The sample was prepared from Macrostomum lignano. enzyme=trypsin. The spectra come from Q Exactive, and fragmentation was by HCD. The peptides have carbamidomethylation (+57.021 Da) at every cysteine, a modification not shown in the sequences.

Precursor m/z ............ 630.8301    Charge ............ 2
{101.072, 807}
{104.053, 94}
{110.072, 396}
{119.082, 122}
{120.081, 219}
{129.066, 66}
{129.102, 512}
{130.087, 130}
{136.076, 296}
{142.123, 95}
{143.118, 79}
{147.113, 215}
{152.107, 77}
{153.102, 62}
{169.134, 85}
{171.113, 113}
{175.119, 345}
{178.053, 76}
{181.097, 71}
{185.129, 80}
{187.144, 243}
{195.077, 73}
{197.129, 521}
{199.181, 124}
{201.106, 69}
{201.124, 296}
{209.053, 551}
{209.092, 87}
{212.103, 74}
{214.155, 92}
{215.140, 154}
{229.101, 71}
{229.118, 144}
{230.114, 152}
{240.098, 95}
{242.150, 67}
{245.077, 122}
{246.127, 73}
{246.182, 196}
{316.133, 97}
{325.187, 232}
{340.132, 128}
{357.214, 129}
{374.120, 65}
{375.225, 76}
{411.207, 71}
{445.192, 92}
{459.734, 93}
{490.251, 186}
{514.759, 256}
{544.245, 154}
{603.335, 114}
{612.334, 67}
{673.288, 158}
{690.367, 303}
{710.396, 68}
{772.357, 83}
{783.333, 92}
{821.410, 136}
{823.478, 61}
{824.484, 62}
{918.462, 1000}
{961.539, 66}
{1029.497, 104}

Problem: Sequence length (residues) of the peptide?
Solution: The peptide has 11 residues.

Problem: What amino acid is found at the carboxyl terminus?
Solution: Lysine, written K.

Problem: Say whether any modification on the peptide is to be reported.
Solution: No, none.

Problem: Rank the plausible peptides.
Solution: LTQPMSLDEVK
Confidence: confident

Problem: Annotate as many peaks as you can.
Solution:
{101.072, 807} Q immonium
{104.053, 94} M immonium
{110.072, 396} ?
{119.082, 122} ?
{120.081, 219} ?
{129.066, 66} ?
{129.102, 512} y1-H2O
{130.087, 130} y1-NH3
{136.076, 296} ?
{142.123, 95} ?
{143.118, 79} ?
{147.113, 215} y1
{152.107, 77} ?
{153.102, 62} ?
{169.134, 85} ?
{171.113, 113} ?
{175.119, 345} ?
{178.053, 76} ?
{181.097, 71} ?
{185.129, 80} ?
{187.144, 243} a2
{195.077, 73} ?
{197.129, 521} b2-H2O
{199.181, 124} ?
{201.106, 69} ?
{201.124, 296} ?
{209.053, 551} ?
{209.092, 87} ?
{212.103, 74} ?
{214.155, 92} ?
{215.140, 154} b2
{229.101, 71} ?
{229.118, 144} ?
{230.114, 152} ?
{240.098, 95} ?
{242.150, 67} ?
{245.077, 122} ?
{246.127, 73} ?
{246.182, 196} y2
{316.133, 97} internal-PMS
{325.187, 232} b3-H2O
{340.132, 128} ?
{357.214, 129} y3-H2O
{374.120, 65} ?
{375.225, 76} y3
{411.207, 71} y7^2
{445.192, 92} internal-SLDE
{459.734, 93} y8^2
{490.251, 186} y4
{514.759, 256} y9-H2O^2
{544.245, 154} internal-PMSLD
{603.335, 114} y5
{612.334, 67} ?
{673.288, 158} internal-PMSLDE
{690.367, 303} y6
{710.396, 68} ?
{772.357, 83} ?
{783.333, 92} ?
{821.410, 136} y7
{823.478, 61} ?
{824.484, 62} ?
{918.462, 1000} y8
{961.539, 66} ?
{1029.497, 104} y9-NH3

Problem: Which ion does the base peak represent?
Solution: For m/z 918.462, the assignment is y8: the last 8 residues (PMSLDEVK), charge 1+.

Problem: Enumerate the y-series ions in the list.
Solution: y1, y2, y3, y4, y5, y6, y7 and y8.